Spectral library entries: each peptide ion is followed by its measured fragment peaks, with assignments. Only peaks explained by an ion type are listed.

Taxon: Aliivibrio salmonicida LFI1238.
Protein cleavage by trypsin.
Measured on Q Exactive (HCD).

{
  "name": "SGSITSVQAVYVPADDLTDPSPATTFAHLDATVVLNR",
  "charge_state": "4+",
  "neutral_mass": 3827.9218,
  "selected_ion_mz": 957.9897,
  "peaks": [[270.145,6,"internal PAT"],[284.124,27,"internal PAD"],[289.163,5,"y2+"],[299.171,10,"internal VQA"],[327.166,6,"b4-H2O+"],[334.176,6,"internal AVY"],[353.182,9,"internal PSPA"],[399.151,74,"internal PADD"],[402.246,9,"y3+"],[446.226,5,"b5+"],[462.235,6,"internal QAVY"],[501.315,11,"y4+"],[512.235,18,"internal PADDL"],[600.383,5,"y5+"],[613.284,7,"internal PADDLT"],[701.430,6,"y6+"],[772.469,21,"y7+"],[779.426,5,"y14++"],[779.925,6,"y14++ M+1"],[813.411,10,"b9-H2O+"],[831.420,13,"b9+"],[863.468,42,"y16++"],[879.777,11,"y25+++"],[887.495,26,"y8+"],[906.984,9,"y17++"],[907.485,13,"y17++ M+1"],[912.479,15,"b10-H2O+"],[930.489,14,"b10+"],[946.507,7,"y18-H2O++"],[947.006,9,"y18-NH3++"],[955.511,100,"y18++"],[1000.579,22,"y9+"],[1013.023,16,"y19++"],[1063.548,23,"y20++"],[1075.542,8,"b11-H2O+"],[1093.554,11,"b11+"],[1137.640,29,"y10+"],[1174.611,8,"b12-H2O+"],[1192.617,9,"b12+"],[1208.678,17,"y11+"],[1319.164,10,"y25++"],[1355.748,11,"y12+"],[1456.791,9,"y13+"],[1557.839,6,"y14+"],[1725.928,7,"y16+"],[1910.013,11,"y18+"]]
}
Chance of being right: 99%